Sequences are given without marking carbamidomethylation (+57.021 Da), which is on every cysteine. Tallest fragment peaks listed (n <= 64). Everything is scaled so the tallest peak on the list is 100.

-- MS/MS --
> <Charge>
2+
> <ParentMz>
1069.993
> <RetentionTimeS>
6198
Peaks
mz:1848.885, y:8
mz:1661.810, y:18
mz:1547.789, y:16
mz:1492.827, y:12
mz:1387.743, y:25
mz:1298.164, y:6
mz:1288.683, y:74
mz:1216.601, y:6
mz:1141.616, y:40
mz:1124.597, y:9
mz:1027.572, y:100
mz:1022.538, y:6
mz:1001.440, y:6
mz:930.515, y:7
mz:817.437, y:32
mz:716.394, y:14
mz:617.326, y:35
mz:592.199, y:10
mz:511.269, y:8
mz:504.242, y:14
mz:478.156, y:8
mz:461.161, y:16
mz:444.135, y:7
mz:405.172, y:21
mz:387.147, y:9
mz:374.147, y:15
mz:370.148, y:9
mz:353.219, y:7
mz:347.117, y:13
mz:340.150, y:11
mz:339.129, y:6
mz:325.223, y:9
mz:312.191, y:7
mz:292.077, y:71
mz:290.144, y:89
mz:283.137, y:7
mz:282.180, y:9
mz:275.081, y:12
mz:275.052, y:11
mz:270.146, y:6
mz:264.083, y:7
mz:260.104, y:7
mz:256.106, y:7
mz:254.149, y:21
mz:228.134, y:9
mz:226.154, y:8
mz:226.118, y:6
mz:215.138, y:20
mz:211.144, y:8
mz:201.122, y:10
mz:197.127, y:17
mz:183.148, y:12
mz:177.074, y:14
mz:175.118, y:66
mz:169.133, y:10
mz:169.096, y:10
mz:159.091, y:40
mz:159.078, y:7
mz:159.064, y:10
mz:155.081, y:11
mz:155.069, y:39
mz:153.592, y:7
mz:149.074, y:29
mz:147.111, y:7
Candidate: MCWNCVFNPITVLVDDR [0.99]
Chemical formula: C93H143N25O27S3; Intensity explained: 71%; Cleavages seen: 15 of 16; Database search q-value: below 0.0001; Species: Nitrospira moscoviensis; Neutral mass: 2137.971 Da
Explained peaks:
- 159.091: immonium W
- 175.118: y1+
- 183.148: PI-CO internal
- 197.127: IT-H2O internal
- 201.122: TV internal
- 211.144: PI internal
- 215.138: IT internal
- 260.104: CV internal
- 264.083: a2+
- 275.081: NC internal
- 290.144: y2+
- 292.077: b2+
- 312.191: PIT internal
- 347.117: CW internal
- 374.147: NCV internal
- 405.172: y3+
- 461.161: CWN internal
- 478.156: b3+
- 504.242: y4+
- 592.199: b4+
- 617.326: y5+
- 716.394: y6+
- 817.437: y7+
- 930.515: y8+
- 1027.572: y9+
- 1124.597: y10-NH3+
- 1141.616: y10+
- 1288.683: y11+
- 1387.743: y12+
- 1547.789: y13+
- 1661.810: y14+

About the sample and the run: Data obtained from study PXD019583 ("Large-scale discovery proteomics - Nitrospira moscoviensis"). Species of origin: Nitrospira moscoviensis. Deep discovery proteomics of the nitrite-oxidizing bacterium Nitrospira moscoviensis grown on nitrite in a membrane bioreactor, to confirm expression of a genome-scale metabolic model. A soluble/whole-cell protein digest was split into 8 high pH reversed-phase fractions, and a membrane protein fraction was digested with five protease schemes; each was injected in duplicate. The sample: run type: fraction series; strain: M-1; genome: NZ_CP011801.1; material: cells; medium: NOB mineral salts medium with nitrite; setting: membrane bioreactor, steady state; extract: soluble protein fraction, high pH reversed-phase fractionated; fraction: high pH fraction 8. Protein cleavage by trypsin. Spectrometer: Q Exactive.